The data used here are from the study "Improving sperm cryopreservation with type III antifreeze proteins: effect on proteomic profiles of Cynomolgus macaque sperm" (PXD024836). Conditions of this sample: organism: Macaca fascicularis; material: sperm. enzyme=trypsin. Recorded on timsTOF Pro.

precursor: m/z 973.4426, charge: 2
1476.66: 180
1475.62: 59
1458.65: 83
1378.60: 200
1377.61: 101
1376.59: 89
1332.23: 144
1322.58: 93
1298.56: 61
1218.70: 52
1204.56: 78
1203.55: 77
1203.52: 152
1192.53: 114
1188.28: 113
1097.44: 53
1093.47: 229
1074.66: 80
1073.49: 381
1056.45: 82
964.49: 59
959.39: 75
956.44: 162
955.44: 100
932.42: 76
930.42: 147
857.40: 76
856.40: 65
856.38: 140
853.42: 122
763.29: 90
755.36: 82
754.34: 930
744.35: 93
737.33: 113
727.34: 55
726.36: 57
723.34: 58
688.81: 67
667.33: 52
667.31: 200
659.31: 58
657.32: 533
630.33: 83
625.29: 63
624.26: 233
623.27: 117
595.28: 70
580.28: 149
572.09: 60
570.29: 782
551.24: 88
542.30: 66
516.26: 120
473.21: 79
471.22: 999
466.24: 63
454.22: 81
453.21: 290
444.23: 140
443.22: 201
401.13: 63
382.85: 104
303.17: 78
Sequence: C(pyrocam)ITLVSSEGYVSSNYAGR (0.70)
Measured neutral mass: 1944.871 Da
Identified fragments:
y3	303.17
y4	466.24
y5	580.28
y6	667.31
y7	754.34
y8	853.42
y10	1073.49
y13	1376.59
y13 2+	688.81
b4	471.22
b5	570.29
b6	657.32
b7	744.35
b9	930.42
b10	1093.47
b11	1192.53
y7-NH3	737.33
y10-NH3	1056.45
y14-NH3	1458.65
b4-H2O	453.21
a5	542.30